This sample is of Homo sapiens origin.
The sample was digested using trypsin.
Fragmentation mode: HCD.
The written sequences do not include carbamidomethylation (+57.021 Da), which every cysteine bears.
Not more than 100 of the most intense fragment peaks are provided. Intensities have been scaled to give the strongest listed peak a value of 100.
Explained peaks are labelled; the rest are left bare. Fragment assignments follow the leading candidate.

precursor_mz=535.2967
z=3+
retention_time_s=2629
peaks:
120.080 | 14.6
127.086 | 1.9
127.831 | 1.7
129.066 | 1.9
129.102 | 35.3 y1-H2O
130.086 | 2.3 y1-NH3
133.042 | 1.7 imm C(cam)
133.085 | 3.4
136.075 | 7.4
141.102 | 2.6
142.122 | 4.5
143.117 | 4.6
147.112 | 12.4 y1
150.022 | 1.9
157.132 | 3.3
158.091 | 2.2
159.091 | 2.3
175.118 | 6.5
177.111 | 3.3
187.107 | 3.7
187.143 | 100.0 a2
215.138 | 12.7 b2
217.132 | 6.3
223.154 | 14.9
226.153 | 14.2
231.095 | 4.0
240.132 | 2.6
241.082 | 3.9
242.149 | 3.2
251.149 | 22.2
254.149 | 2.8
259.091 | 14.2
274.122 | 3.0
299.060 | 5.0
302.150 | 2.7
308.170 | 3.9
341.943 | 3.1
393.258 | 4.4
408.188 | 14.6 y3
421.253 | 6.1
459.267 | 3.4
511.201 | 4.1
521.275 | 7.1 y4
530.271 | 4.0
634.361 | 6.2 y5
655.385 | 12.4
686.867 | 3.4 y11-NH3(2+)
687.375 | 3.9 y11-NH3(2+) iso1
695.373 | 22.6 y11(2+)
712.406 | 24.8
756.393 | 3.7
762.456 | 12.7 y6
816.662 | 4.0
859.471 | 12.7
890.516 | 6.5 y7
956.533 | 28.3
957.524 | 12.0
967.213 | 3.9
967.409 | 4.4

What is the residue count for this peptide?
It has 13 residues.

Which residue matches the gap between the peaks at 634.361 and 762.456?
The gap equals 128.095 and corresponds to lysine (K), which has a residue mass of 128.095.

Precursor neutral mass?
1602.868 Da = 3 × (m/z − 1.00728).

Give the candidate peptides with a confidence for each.
TIEELQQKILCTK
P(correct): 99%

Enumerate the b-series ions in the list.
b2.